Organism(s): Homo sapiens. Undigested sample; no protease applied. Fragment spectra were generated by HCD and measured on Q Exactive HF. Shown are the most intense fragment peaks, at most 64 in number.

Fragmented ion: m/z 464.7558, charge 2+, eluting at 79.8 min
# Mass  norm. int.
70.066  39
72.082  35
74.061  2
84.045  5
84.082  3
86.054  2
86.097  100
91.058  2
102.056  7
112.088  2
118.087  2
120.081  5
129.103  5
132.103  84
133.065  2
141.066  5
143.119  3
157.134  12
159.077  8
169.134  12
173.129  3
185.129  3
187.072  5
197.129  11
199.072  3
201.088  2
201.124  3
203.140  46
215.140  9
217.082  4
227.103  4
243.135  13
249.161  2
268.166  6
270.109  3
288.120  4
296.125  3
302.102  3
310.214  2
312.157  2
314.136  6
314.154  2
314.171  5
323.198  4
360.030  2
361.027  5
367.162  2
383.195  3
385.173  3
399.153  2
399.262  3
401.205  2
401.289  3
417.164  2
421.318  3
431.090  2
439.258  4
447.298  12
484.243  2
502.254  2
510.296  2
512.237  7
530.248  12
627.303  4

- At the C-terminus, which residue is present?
  Leucine or isoleucine, i.e. L/I.

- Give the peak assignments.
  * 70.066 = immonium P
* 72.082 = immonium V
* 84.045 = immonium E-H2O
* 86.097 = immonium L/I
* 102.056 = immonium E
* 132.103 = y1
* 141.066 = internal AS-H2O
* 159.077 = internal AS
* 169.134 = internal PV-CO
* 185.129 = y2-H2O
* 197.129 = internal PV
* 199.072 = internal SE-H2O
* 201.088 = internal EA
* 203.140 = y2
* 215.140 = a2
* 217.082 = internal SE
* 227.103 = internal EP
* 243.135 = b2
* 268.166 = internal PVA
* 270.109 = internal EAS-H2O
* 288.120 = internal EAS
* 296.125 = internal SEP-H2O
* 314.136 = internal SEP
* 314.171 = b3
* 383.195 = b4-H2O
* 385.173 = internal ASEP
* 399.262 = y4
* 401.205 = b4
* 417.164 = internal EASE
* 502.254 = a5
* 510.296 = y5-H2O
* 512.237 = b5-H2O
* 530.248 = b5
* 627.303 = b6

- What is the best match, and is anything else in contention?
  {"LEASEPVAL": "99%"}

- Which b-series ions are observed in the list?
  b2, b3, b4, b5 and b6.

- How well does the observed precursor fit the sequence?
  The calculated m/z is 464.7529, so the error is +6.2 ppm.